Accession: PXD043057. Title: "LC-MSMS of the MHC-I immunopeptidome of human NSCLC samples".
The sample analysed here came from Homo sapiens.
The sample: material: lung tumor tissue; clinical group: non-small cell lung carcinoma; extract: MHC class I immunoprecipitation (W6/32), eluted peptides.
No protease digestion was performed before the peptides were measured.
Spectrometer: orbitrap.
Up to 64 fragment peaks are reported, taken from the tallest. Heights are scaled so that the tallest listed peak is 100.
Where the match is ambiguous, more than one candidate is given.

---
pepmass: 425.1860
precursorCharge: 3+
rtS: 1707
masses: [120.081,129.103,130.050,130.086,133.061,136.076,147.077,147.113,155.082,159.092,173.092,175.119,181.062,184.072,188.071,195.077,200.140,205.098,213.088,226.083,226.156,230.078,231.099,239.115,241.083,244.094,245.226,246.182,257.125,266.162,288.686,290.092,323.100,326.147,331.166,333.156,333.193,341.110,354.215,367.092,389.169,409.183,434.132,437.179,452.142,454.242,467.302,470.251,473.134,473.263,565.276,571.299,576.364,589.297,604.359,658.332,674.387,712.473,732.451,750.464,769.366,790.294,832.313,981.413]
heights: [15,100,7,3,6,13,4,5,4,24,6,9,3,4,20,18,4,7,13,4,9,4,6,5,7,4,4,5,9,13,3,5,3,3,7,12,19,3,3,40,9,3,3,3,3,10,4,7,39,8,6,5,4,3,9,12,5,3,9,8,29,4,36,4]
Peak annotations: 205.098 [y1]; 333.193 [y2]; 470.251 [y3]; 571.299 [y4]; 658.332 [y5]; 769.366 [y6-NH3]; 241.083 [b2-H2O]; 231.099 [a2]; 159.092 [immonium W]
Peptide call: EENDQSTHKW
Posterior probability: 99%
Modifications: none
Calculated monoisotopic mass: 1272.5371 Da
Precursor error: -0.7 ppm
Cleavages seen: 5 of 9
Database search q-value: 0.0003
Species: Homo sapiens
Observed mass: 1272.536 Da
Residues the ladder does not order: E1-Q5